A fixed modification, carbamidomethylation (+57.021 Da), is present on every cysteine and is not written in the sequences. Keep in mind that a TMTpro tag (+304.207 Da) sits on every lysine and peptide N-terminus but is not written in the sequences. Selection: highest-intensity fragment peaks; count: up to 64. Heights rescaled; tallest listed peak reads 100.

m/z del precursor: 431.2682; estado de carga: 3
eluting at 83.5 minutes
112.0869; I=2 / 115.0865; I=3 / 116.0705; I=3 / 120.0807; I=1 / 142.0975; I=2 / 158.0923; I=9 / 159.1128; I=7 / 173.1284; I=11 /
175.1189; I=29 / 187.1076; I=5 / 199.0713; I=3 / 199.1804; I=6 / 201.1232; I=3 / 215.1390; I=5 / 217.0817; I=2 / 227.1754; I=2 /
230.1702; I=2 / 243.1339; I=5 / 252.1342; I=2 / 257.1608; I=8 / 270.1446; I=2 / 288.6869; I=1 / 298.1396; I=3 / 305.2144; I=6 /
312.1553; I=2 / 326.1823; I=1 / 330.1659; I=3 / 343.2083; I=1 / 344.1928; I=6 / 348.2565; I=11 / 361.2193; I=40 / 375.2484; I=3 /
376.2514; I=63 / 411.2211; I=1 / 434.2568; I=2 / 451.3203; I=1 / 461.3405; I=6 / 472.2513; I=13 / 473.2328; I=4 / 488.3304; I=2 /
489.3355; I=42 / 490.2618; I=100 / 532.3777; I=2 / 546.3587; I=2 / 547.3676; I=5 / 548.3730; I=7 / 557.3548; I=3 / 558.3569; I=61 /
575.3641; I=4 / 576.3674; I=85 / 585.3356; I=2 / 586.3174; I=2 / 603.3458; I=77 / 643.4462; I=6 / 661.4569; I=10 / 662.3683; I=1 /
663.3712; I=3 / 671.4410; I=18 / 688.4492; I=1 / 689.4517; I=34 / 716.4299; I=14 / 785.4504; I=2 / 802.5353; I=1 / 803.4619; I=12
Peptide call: AISLIESVR (99%)
Elemental formula: C51[13C]7H103N13[15N]2O17 | Share of listed intensity explained: 93% | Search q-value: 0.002 | Observed mass: 1290.783 Da | Peptide ends: one end was not made by the enzyme
Interpreted peaks: 175.1189 y1, 361.2193 y3, 490.2618 y4, 603.3458 y5, 716.4299 y6, 803.4619 y7, 376.2514 b1, 489.3355 b2, 576.3674 b3, 689.4517 b4, 802.5353 b5, 158.0923 y1-NH3, 257.1608 y2-NH3, 343.2083 y3-H2O, 344.1928 y3-NH3, 472.2513 y4-H2O, 473.2328 y4-NH3, 585.3356 y5-H2O, 586.3174 y5-NH3, 785.4504 y7-H2O, 558.3569 b3-H2O, 671.4410 b4-H2O, 348.2565 a1, 461.3405 a2, 548.3730 a3, 661.4569 a4, 159.1128 int(SV-CO), 173.1284 int(IS-CO), 187.1076 int(SV), 199.0713 int(ES-H2O), 199.1804 int(LI-CO), 201.1232 int(IS), 215.1390 int(IE-CO), 217.0817 int(ES), 227.1754 int(LI), 243.1339 int(IE), 312.1553 int(IES-H2O), 330.1659 int(IES), 112.0869 Imm-R-NH3, 305.2144 cleaved tag

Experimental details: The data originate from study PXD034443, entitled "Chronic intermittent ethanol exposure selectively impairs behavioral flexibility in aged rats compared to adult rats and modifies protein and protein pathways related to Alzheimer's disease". organism=Rattus norvegicus. Conditions of this sample: material: hippocampus; time: young adult (8 weeks old at start); tmt mix: ethanol gavage and water gavage rats; fraction: 9. The peptides result from digestion with trypsin. The spectra were recorded on Q Exactive HF.